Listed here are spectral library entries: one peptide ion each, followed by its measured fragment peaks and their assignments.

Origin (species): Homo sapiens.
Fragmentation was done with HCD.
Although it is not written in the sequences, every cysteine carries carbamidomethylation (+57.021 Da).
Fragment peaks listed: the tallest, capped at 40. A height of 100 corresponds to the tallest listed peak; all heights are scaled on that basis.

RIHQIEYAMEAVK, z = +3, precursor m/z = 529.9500
129.103	8	y1-H2O
130.086	7	y1-NH3
136.076	13	immonium Y
147.113	16	y1
204.130	5	b3^2+
212.643	10	?
243.135	5	internal-IE
254.161	17	?
267.182	8	?
268.159	91	b4^2+
281.179	6	?
302.190	6	?
310.703	48	?
317.218	11	y3
324.701	51	b5^2+
332.126	7	internal-AME
375.226	13	?
389.222	100	b6^2+
406.204	8	y7^2+
407.252	52	b3
446.262	8	y4
456.756	5	?
470.755	26	b7^2+
506.274	25	b8^2+
518.274	5	?
523.946	21	precursor-H2O^3+
524.275	42	precursor-NH3^3+
535.311	45	b4
571.796	6	b9^2+
577.303	24	y5
582.292	12	y10-H2O^2+
636.316	23	b10^2+
648.330	32	?
671.833	17	b11^2+
777.435	18	b6
811.403	70	y7
922.431	7	y8-H2O
930.471	6	?
940.446	69	y8
1053.530	15	y9
Conf.: 0.99